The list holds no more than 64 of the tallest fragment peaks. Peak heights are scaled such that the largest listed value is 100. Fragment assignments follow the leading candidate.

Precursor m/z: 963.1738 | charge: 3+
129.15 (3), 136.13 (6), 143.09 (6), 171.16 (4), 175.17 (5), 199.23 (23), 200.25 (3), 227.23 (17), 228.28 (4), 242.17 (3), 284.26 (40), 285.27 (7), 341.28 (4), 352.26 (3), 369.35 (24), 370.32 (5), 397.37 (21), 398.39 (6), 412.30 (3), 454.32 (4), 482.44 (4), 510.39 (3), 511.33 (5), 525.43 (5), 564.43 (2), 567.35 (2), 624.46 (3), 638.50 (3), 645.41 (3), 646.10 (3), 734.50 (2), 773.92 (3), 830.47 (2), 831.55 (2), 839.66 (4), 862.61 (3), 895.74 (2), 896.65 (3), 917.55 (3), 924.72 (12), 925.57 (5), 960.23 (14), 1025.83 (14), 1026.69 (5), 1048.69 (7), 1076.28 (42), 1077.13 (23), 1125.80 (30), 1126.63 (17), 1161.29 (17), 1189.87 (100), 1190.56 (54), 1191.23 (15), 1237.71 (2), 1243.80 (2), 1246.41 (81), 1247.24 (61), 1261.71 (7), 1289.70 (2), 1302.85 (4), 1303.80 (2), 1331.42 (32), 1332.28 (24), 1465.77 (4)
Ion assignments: 175.17 is y1 | 830.47 is y7 | 917.55 is y8 | 1289.70 is y11 | 645.41 is y11++ | 773.92 is y14++ | 839.66 is y15++ | 924.72 is y17++ | 960.23 is y18++ | 1025.83 is y19++ | 1076.28 is y20++ | 1125.80 is y21++ | 1161.29 is y22++ | 1189.87 is y23++ | 1246.41 is y24++ | 1302.85 is y25++ | 1331.42 is y26++ | 227.23 is b2 | 284.26 is b3 | 397.37 is b4 | 510.39 is b5 | 638.50 is b7 | 199.23 is a2 | 482.44 is a5 | 369.35 is a4 or b8++ | 398.39 is b4 isotope
Putative peptide: LIGIIGAVTMAGIMAADRSESPSLTQER [99%]
Modified residues: none
Elemental formula: C122H211N35O41S2
Calculated mass: 2886.4943 Da
Protein: Fanconi anemia group D2 protein (FANCD2, Q9BXW9)
Protein positions: 572-599
Neutral mass: 2886.500 Da
Residues the ladder does not order: G12-I13, A15-D17, R18-E20, P22-E27

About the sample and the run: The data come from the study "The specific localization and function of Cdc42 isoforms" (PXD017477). Biological source: Homo sapiens. Conditions of this sample: strain: HEK; material: cell lysate; extract: GFP-Trap immunoprecipitation, on-bead trypsin/LysC digest; time: 2 days after transfection. The enzyme used for digestion was trypsin. Spectra were recorded on Orbitrap Fusion using HCD fragmentation. The fragment scans are low resolution (about ±0.5 m/z).